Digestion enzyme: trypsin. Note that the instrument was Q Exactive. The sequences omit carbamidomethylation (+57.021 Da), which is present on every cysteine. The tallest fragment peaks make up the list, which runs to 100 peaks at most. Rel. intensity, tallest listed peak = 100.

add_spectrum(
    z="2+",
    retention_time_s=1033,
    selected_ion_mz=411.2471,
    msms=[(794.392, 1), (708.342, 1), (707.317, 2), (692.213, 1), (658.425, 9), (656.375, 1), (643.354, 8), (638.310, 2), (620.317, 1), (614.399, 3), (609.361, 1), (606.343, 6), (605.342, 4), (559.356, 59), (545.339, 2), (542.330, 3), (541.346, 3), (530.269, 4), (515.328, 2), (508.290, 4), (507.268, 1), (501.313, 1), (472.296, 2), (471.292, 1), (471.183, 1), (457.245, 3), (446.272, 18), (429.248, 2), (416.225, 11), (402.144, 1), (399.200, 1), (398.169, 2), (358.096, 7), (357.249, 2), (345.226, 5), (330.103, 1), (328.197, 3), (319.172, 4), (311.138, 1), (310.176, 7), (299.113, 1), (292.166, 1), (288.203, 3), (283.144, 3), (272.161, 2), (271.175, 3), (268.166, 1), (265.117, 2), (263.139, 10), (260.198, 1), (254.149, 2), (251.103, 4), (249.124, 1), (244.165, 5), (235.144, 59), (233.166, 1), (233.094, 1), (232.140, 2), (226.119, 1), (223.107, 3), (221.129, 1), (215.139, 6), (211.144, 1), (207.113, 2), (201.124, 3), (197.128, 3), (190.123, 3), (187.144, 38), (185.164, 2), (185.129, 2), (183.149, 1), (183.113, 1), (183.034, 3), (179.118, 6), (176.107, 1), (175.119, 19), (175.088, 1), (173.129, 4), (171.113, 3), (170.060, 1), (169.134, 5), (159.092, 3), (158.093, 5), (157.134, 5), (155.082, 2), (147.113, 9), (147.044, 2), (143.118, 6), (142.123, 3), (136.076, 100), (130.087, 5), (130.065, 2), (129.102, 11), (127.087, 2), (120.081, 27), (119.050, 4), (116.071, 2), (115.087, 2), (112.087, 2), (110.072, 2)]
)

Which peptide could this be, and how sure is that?
YVLTGIR
Est. probability: 99%
Alternative assignments: nothing close

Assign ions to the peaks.
  112.087 immonium R-17
  136.076 immonium Y
  143.118 internal-GI-28
  158.093 y1-17
  171.113 internal-GI
  175.119 y1
  187.144 internal-LT-28
  197.128 internal-LT-18
  215.139 internal-LT
  235.144 a2
  254.149 internal-LTG-18
  263.139 b2
  271.175 y2-17
  272.161 internal-LTG
  288.203 y2
  328.197 y3-17
  345.226 y3
  429.248 y4-17
  446.272 y4
  541.346 y5-18
  542.330 y5-17
  559.356 y5
  658.425 y6

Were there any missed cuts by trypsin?
No.

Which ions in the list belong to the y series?
y1, y2, y3, y4, y5 and y6.

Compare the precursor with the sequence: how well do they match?
Referenced to the computed m/z of 411.2476, the error is -1.3 ppm.

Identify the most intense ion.
You are looking at immonium Y at m/z 136.076, which corresponds to the immonium ion of tyrosine.